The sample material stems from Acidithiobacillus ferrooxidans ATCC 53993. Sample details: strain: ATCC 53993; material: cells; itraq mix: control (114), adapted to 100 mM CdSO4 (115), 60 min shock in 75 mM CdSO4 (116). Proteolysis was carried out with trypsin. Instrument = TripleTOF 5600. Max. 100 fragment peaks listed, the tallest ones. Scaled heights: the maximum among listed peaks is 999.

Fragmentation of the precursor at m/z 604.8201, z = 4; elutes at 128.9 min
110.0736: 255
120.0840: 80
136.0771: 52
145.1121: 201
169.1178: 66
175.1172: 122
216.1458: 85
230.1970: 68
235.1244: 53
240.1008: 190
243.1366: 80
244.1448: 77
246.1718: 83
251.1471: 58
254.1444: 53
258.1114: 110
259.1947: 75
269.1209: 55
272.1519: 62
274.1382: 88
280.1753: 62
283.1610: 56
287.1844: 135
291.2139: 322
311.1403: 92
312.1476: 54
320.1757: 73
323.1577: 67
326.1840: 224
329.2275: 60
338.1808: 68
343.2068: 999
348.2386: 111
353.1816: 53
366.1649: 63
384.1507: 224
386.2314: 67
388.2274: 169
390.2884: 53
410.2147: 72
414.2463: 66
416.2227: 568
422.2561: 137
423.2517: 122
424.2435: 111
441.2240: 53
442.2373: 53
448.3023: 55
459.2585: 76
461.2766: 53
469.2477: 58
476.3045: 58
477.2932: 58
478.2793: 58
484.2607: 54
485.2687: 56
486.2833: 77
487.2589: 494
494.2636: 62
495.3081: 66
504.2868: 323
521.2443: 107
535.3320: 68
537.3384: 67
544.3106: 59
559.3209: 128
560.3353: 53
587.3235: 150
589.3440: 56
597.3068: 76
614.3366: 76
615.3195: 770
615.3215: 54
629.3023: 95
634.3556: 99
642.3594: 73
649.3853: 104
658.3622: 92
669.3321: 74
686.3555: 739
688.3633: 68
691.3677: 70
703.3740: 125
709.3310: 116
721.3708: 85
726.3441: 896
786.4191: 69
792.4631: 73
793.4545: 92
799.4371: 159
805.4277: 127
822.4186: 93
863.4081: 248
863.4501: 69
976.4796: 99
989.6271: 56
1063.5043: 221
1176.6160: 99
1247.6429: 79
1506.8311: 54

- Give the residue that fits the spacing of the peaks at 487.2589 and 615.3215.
  Gap of 128.0626 observed, consistent with residue mass 128.0586 for glutamine (Q).

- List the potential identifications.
  [iTRAQ4plex]-AAEAQALLEQAISIHPGNDPAR
Probability: 0.99

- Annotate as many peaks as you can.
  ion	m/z
imm H	110.0736
y1	175.1172
b1	216.1458
internal-IH	251.1471
internal-PGN	269.1209
b2	287.1844
y3-NH3	326.1840
internal-SIH	338.1808
y3	343.2068
internal-PGND	384.1507
a3	388.2274
b3	416.2227
b4-H2O	469.2477
b4	487.2589
a5	587.3235
b5-H2O	597.3068
b5	615.3215
y6	629.3023
a6	658.3622
b6-NH3	669.3321
b6	686.3555
y13++	688.3633
y7-NH3	709.3310
y7	726.3441
b7	799.4371
y8	863.4081
y9	976.4796
y11	1176.6160
y12	1247.6429

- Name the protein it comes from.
  Thioredoxin (trxA, A0A2W1KGI5), residues 132 to 153.

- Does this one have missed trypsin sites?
  Count: 0.